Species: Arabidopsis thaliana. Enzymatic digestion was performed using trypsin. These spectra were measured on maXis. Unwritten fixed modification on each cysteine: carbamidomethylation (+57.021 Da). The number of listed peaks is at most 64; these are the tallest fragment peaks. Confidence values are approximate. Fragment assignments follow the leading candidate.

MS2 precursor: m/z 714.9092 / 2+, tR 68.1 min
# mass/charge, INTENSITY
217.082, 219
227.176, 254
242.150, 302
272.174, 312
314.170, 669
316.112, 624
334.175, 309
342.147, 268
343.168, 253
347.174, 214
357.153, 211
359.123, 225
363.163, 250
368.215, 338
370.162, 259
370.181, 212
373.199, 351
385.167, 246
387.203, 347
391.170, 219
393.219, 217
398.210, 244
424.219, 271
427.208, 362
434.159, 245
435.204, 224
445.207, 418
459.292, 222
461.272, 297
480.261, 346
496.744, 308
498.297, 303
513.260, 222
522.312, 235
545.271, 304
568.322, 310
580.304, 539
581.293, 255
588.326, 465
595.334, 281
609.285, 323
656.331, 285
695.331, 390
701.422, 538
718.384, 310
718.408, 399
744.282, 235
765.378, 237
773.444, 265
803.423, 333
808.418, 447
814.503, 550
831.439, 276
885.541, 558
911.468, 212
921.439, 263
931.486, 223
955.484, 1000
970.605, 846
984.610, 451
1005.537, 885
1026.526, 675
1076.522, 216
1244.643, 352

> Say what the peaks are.
459.292 is y4; 701.422 is y6 +LE; 814.503 is y7 +L; 885.541 is y8 +A; 984.610 is y9 +V; 314.170 is b3 +ALE; 445.207 is b4 +M

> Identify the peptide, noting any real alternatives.
ALEMVALLEAQLK
ID confidence: 99%

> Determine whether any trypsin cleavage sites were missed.
Zero missed sites.